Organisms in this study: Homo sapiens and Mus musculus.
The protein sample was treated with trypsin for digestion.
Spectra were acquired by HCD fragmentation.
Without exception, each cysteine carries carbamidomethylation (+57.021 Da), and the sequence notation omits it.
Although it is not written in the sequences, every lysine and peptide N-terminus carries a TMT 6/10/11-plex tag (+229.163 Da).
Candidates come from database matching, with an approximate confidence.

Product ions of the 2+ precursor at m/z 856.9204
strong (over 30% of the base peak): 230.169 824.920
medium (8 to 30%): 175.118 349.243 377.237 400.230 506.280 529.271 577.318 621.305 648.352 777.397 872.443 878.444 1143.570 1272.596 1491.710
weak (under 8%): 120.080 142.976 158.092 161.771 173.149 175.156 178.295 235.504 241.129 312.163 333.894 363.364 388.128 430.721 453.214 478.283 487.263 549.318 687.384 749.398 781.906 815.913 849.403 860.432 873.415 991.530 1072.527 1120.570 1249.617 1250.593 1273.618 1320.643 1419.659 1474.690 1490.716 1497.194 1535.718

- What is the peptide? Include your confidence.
  FEAAETLEEAAM(+15.99)R
Probability correct: 99%

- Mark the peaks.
  120.080 imm. F
158.092 y1-17
175.118 y1
230.169 intact tag
349.243 a1
377.237 b1
400.230 y4-64
478.283 a2
506.280 b2
529.271 y5-64
549.318 a3
577.318 b3
648.352 b4
749.398 a5
777.397 b5
824.920 precursor-64^2
860.432 b6-18
872.443 y8-64
878.444 b6
991.530 b7
1072.527 y10-64
1120.570 b8
1249.617 b9
1272.596 y12-64
1320.643 b10